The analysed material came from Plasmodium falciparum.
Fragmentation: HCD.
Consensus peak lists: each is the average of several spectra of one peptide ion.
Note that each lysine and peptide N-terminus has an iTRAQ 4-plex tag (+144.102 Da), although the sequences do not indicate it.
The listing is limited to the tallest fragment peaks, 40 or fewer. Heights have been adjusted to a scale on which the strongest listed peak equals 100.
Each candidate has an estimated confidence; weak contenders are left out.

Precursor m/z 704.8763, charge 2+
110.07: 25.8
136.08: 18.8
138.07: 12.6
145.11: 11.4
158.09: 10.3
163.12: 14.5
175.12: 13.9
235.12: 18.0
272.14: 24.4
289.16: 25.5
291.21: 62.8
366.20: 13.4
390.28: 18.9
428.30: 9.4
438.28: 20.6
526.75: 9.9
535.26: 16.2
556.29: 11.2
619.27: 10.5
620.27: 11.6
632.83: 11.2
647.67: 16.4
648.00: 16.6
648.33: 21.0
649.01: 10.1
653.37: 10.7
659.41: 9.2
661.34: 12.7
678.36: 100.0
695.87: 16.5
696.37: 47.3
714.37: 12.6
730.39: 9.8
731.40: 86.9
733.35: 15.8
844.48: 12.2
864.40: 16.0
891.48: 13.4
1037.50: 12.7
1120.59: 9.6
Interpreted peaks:
y1 +R: 175.12
y2 +N: 289.16
y5 +LFE: 678.36
y8 +PFD: 1037.50
b5: 731.40
b5²⁺: 366.20
b6 +L: 844.48
b8 +FE: 1120.59
y1-NH3: 158.09
y2-NH3: 272.14
b5-NH3: 714.37
p-H2O²⁺: 695.87
p-NH3²⁺: 696.37
whole tag: 145.11
Interpretation: RAPFDLFENR
Confidence: confident
Theoretical neutral mass: 1407.7381 Da | Matched intensity: 48% | Bonds covered: 5 of 9